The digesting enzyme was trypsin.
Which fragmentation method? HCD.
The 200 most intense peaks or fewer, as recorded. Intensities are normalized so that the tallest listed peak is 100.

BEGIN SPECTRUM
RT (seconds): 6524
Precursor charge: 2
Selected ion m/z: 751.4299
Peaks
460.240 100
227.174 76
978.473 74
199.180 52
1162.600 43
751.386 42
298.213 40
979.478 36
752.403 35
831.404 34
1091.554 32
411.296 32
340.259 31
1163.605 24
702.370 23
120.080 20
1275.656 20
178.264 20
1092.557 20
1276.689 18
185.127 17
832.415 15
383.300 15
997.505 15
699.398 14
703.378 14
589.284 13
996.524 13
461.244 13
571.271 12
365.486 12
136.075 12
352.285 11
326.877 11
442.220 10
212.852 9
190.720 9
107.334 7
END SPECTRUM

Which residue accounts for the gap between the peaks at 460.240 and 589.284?
The residue mass of glutamate (E) is 129.043, which matches the gap of 129.044.

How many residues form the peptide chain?
It has 13 residues.

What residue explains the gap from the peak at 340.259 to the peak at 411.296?
Delta = 71.037; match: alanine (A) (residue mass 71.037).

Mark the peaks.
ion	m/z
immonium F	120.080
int. LA	185.127
a2	199.180
b2	227.174
int. LLA	298.213
b3	340.259
a4	383.300
b4	411.296
y4	460.240
y4 isotope	461.244
y5-H2O	571.271
y5	589.284
y6	702.370
y6 isotope	703.378
y7	831.404
y8	978.473
y8 isotope	979.478
y9	1091.554
y9 isotope	1092.557
y10	1162.600
y10 isotope	1163.605

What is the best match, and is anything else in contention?
LLLALFEIEPESK
Confidence: 99%

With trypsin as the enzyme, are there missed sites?
The peptide contains none.